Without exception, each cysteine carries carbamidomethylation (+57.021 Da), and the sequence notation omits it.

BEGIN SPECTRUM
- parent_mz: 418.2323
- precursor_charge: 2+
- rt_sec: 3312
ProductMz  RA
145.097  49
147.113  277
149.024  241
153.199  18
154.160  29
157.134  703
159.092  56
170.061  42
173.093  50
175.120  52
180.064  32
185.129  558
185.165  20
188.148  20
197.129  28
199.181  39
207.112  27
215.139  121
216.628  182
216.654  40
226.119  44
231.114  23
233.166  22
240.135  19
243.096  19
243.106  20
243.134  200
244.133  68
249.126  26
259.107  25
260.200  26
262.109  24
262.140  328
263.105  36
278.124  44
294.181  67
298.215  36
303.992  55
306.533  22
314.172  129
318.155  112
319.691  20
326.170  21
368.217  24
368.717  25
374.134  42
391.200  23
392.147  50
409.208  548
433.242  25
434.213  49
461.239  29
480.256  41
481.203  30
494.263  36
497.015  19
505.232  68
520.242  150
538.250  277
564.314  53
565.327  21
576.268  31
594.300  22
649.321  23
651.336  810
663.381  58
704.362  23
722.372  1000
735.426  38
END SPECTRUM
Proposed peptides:
  IALEFDK (secure)
Elemental formula: C39H62N8O12
Calculated monoisotopic mass: 834.4487 Da
Precursor mass error: +1.6 ppm
Bond coverage: 6 of 6
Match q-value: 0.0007
Taxon: Bos taurus
Observed mass: 834.450 Da
What each peak is: y1 147.113; a2 157.134; b2 185.129; int LE-CO 215.139; int LE 243.134; y2 262.140; b3 298.215; int ALE 314.172; y5²⁺ 326.170; int EFD-H2O 374.134; y3-H2O 391.200; int EFD 392.147; y3 409.208; int ALEF 461.239; int LEFD 505.232; y4-H2O 520.242; y4 538.250; y5 651.336; y6-H2O 704.362; y6 722.372

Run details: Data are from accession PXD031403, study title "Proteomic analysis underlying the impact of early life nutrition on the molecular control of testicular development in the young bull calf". The sample under study is from Bos taurus. Sample details: material: testes parenchyma. Digested with trypsin. Acquisition: HCD on Q Exactive.